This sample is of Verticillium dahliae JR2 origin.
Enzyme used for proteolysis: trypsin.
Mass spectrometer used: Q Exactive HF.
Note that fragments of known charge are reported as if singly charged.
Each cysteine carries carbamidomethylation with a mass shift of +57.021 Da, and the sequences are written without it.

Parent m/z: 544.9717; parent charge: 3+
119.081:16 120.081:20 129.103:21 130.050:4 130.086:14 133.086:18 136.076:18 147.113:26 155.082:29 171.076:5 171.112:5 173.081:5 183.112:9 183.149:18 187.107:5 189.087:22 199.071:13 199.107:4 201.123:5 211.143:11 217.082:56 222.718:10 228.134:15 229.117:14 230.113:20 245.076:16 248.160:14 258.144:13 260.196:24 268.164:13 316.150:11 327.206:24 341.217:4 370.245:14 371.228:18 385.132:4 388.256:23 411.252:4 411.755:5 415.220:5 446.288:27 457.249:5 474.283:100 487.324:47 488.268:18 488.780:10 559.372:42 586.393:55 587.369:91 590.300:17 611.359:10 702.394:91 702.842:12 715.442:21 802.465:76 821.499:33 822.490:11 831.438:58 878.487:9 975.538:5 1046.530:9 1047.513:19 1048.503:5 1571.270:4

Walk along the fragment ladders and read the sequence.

The precursor ion (m/z 544.9717, charge 3+) has a neutral mass of 1631.893 Da.

y ions in order from the C-terminus, measured from water plus a proton (19.018):
y1 147.113: +128.095 = K
y2 260.196: +113.083 = L/I
y3 388.256: +128.060 = Q
y4 487.324: +99.068 = V
y5 586.393: +99.069 = V
y6 715.442: +129.049 = E
y7 802.465: +87.023 = S
y9 1046.530: +244.065 = a gap that could be D + E
Final y -> MH+: 586.37 = a gap, left open

The b series goes from the N-terminus, and its starting value is a proton (1.007):
b ion 474.283: +473.276 = a gap, left open
b ion 587.369: +113.086 = L/I
b ion 702.394: +115.025 = a mass that would fit D
b ion 831.438: +129.044 = E
b ion 1047.513: +216.075 = a gap that could be D + T, or E + S

Reading, N- to C-terminus: (473.276 Da)L(115.025 Da)ESEVVQLK (unresolved stretches are given as masses). Mass does not tell L from I, so L stands for either.

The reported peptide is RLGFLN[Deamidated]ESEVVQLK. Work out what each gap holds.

473.276: RLGF, 473.275 by calculation
115.025: N[Deamidated], 115.027 by calculation
Total: 1631.888 Da calculated, 1631.893 Da from the precursor.

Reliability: very strong
Explained peaks: {"120.08": "F immonium", "129.10": "y1-H2O", "130.09": "y1-NH3", "147.11": "y1", "171.11": "internal LG", "189.09": "internal ES-CO", "199.07": "internal ES-H2O", "201.12": "internal LN[Deamidated]-CO", "217.08": "internal ES", "228.13": "internal VQ", "229.12": "internal LN[Deamidated]", "245.08": "internal N[Deamidated]E", "260.20": "y2", "316.15": "internal SEV", "327.21": "internal VVQ", "341.22": "internal VQL", "370.25": "y3-H2O", "371.23": "y3-NH3", "388.26": "y3", "415.22": "internal SEVV", "446.29": "a4", "474.28": "b4", "487.32": "y4", "559.37": "a5", "586.39": "y5", "587.37": "b5", "702.39": "b6", "715.44": "y6", "802.47": "y7", "831.44": "b7", "1046.53": "y9", "1047.51": "b9"}